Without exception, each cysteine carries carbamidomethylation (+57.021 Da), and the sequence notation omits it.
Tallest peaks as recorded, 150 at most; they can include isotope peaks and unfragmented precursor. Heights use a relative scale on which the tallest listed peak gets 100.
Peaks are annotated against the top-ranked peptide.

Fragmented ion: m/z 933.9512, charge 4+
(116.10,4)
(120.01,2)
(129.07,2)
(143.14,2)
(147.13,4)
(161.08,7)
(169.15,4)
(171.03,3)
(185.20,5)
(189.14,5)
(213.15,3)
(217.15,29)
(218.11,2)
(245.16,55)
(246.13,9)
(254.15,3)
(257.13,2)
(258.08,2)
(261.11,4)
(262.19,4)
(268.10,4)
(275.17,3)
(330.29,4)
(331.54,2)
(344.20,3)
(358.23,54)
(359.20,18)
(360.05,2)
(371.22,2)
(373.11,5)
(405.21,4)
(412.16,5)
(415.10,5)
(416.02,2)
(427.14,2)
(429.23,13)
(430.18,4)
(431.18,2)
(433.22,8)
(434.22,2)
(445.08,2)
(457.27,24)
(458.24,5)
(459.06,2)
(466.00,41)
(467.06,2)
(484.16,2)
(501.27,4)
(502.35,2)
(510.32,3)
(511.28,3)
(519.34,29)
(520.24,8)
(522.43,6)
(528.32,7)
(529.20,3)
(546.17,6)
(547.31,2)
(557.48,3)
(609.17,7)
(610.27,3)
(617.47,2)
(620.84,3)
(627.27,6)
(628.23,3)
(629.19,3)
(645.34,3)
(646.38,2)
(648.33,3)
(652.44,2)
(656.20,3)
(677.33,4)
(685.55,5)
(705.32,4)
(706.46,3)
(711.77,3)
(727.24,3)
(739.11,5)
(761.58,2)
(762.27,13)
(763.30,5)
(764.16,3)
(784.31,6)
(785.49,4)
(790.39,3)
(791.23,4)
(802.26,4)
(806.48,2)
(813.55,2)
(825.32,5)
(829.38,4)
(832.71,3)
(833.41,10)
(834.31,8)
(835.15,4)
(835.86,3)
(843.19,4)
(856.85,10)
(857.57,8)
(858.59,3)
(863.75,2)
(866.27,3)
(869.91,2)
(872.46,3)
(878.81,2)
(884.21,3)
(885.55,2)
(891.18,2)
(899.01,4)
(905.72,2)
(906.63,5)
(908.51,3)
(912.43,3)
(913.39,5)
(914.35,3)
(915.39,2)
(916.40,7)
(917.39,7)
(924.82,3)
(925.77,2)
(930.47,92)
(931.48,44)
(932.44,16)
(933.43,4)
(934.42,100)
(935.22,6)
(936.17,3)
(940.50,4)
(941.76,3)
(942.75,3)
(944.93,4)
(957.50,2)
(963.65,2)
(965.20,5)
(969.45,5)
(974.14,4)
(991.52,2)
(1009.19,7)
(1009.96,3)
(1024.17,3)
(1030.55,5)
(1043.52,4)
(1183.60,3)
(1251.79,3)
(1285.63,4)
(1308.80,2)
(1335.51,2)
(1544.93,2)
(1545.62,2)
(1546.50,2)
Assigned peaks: 147.13 [y1 +K]; 275.17 [y2 +Q]; 519.34 [y4 +PF]; 648.33 [y5 +E]; 705.32 [y6 +G]; 762.27 [y7 +G]; 833.41 [y8 +A]; 930.47 [y9 +P]; 466.00 [y9(2+)]; 1043.52 [y10 +I]; 189.14 [b2 +ST]; 433.22 [b4 +PF]; 217.15 [b4(2+)]; 645.34 [b6 +IV]; 829.38 [b8 +PS]; 912.43 [y9-H2O]; 171.03 [b2-H2O]; 268.10 [b3-H2O]; 528.32 [b5-H2O]; 161.08 [a2]; 120.01 [F immonium]; 434.22 [b4+i]; 520.24 [y4+i]; 529.20 [b5-H2O+i]; 763.30 [y7+i]; 931.48 [y9+i]
Proposed peptide: STPFIVPSSPTEQGGRKDEPM(ox)DMSVIPAGGEPFQK (confidence 55%); STPFIVPSSPTEQGGRKDEPMDM(ox)SVIPAGGEPFQK (confidence 45%)
Protein match: Uncharacterized protein (Trp53bp1, Q3UG49) | Protein positions: 373-407 | Taxon: Mus musculus | Observed mass: 3731.776 Da

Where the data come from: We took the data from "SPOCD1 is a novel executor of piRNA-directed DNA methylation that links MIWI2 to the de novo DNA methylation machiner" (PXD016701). Species sampled: Mus musculus. Conditions of this sample: material: foetal testis; time: embryonic day 16.5; genotype: wild type; treatment: benzonase; extract: anti-HA immunoprecipitation. The digest was prepared with trypsin. The instrument was Orbitrap Fusion Lumos, and the fragmentation method was HCD. Low-resolution MS/MS; allow 0.5 m/z on fragment masses.